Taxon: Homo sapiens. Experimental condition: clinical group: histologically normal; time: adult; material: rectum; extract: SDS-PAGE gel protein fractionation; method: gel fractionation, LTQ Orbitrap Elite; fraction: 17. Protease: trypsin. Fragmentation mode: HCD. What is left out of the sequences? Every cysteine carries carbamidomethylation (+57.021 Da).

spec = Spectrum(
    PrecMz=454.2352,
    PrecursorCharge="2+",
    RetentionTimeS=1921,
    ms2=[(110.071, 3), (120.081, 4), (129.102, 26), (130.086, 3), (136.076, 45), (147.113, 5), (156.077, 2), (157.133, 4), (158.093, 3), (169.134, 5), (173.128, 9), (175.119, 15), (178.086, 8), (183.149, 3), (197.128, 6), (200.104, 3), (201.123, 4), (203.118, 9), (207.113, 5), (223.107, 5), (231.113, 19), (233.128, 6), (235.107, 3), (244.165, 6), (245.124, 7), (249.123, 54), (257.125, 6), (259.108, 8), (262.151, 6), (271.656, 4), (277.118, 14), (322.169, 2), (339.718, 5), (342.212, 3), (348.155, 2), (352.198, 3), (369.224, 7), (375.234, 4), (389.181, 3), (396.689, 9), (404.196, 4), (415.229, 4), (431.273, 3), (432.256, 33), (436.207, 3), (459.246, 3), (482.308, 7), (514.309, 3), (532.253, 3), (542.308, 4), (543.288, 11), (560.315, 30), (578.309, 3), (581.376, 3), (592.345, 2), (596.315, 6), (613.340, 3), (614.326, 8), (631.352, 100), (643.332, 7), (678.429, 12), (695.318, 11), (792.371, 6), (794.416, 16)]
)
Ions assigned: 175.119 y1 | 262.151 y2 | 375.234 y3 | 432.256 y4 | 560.315 y5 | 631.352 y6 | 794.416 y7 | 277.118 b2 | 348.155 b3 | 158.093 y1-NH3 | 245.124 y2-NH3 | 415.229 y4-NH3 | 542.308 y5-H2O | 543.288 y5-NH3 | 271.656 y5-H2O(2+) | 613.340 y6-H2O | 614.326 y6-NH3 | 259.108 b2-H2O | 249.123 a2 | 173.128 int IS-CO | 200.104 int AQ | 201.123 int IS | 207.113 int YA-CO | 235.107 int YA | 257.125 int AQG | 136.076 Imm-Y
Rank 1: [Acetyl]-AYAQGISR (prob. 0.99)
Molecular formula: C39H62N12O13
Monoisotopic mass: 906.4559 Da
Cleavages seen: 7 of 7
Organism: Homo sapiens
Order not shown by the fragments: none